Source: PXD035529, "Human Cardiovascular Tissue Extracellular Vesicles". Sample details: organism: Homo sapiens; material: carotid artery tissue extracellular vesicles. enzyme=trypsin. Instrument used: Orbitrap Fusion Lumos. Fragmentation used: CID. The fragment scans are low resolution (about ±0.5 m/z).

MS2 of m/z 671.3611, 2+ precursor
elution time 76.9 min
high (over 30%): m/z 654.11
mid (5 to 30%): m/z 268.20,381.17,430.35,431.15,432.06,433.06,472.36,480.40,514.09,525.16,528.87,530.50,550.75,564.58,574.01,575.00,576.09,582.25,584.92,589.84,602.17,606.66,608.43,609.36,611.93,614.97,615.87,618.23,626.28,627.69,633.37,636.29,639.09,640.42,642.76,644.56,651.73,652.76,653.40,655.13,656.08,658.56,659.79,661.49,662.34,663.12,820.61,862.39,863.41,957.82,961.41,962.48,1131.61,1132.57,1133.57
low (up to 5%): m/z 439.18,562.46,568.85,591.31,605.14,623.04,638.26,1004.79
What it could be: {"LPGLVFLYM[Dioxidation]EK": "very likely, 90%"}
Modified residues: dioxidation on M9
Chemical formula: C64H100N12O17S
Calculated mass: 1340.7050 Da
Error: +2.0 ppm
Explained intensity: 19%
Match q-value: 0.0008
From protein: Prolargin (PRELP, P51888)
Location: 149-159
Precursor neutral mass: 1340.708 Da
Order not shown by the fragments: F6-L7, M9-K11
Peak identities: b3+ at 268.20; b4+ at 381.17; y3+ at 439.18; b5+ at 480.40; y4+ at 602.17; b6-H2O+ at 609.36; y10++ at 614.97; precursor-H2O++ at 662.34; y6+ at 862.39; y7+ at 961.41; y7+ isotope at 962.48; y9+ at 1131.61